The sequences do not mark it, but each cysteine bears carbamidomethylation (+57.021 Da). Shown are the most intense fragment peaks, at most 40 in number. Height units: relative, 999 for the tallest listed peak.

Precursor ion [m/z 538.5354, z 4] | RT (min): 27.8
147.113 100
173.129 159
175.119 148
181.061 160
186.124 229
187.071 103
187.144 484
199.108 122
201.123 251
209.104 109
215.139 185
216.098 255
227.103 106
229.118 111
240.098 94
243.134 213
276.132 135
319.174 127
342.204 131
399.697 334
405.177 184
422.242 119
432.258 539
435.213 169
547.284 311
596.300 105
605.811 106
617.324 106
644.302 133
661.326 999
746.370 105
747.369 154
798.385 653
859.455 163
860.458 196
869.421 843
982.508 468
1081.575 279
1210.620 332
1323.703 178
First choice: ISQQGEGKIEVIAHNDLSGR (confidence 0.99)
Modifications: none | Mass error: +2.1 ppm | Neutral mass: 2150.112 Da
Assignments: a2 = 173.129, y1 = 175.119, int. GK = 186.124, int. GE = 187.071, b2 = 201.123, int. AH = 209.104, int. IE-CO = 215.139, int. SQ = 216.098, int. EV = 229.118, int. IE = 243.134, y3 = 319.174, int. IEV = 342.204, y7²⁺ = 399.697, y4 = 432.258, y8²⁺ = 435.213, y5 = 547.284, y11²⁺ = 605.811, y6-NH3 = 644.302, y6 = 661.326, y7 = 798.385, y8 = 869.421, y9 = 982.508, y10 = 1081.575, y11 = 1210.620, y12 = 1323.703

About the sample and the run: Taxonomy: Madurella mycetomatis. Recorded for this sample: strain: MM55; material: mycelia; treatment: iron limitation; time: 7 days; medium: iron-deplete yeast nitrogen base with glucose and glutamine, pH 6.5; extract: SDS lysate, FASP tryptic digest. Digestion was done with trypsin. Setup: Q Exactive, HCD.